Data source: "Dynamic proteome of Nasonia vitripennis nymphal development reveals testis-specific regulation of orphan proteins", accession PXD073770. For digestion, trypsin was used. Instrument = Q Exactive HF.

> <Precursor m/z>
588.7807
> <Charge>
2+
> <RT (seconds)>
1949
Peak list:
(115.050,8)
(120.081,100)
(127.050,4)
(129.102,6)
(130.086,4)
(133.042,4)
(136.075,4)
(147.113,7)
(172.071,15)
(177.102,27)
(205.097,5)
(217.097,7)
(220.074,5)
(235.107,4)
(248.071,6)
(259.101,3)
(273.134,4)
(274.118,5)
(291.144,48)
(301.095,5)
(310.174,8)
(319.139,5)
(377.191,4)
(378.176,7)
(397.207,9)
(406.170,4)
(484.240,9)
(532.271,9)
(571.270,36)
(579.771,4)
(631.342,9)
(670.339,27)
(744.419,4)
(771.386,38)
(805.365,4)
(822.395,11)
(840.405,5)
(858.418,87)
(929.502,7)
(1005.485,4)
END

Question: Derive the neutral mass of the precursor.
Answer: M = (m/z − 1.00728) × 2 = 1175.547 Da.

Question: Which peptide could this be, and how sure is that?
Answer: GGGFSTVSSSYK
Reliability: 0.99

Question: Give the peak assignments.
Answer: y1 at 147.113, y2 at 310.174, y3 at 397.207, y4 at 484.240, y5 at 571.270, y6 at 670.339, y7 at 771.386, y8 at 858.418, y9 at 1005.485, b2 at 115.050, b3 at 172.071, b4 at 319.139, b5 at 406.170, y1-H2O at 129.102, y1-NH3 at 130.086, y7-H2O 2+ at 377.191, y8-H2O at 840.405, a4 at 291.144, a5 at 378.176, precursor-H2O 2+ at 579.771, int. GF-CO at 177.102, int. GF at 205.097, int. FS-H2O at 217.097, int. FS at 235.107, immonium F at 120.081, immonium Y at 136.075

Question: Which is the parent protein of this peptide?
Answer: Myosin heavy chain, muscle (A0A7M7PYU5), residues 701 to 712 (not unique: other genes encoding it, 29).

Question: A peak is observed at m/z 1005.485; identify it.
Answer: m/z 1005.485 is identified as y9, representing the last 9 residues (FSTVSSSYK), charge 1+.

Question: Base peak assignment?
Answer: m/z 120.081 is labelled immonium F, which refers to the immonium ion of phenylalanine.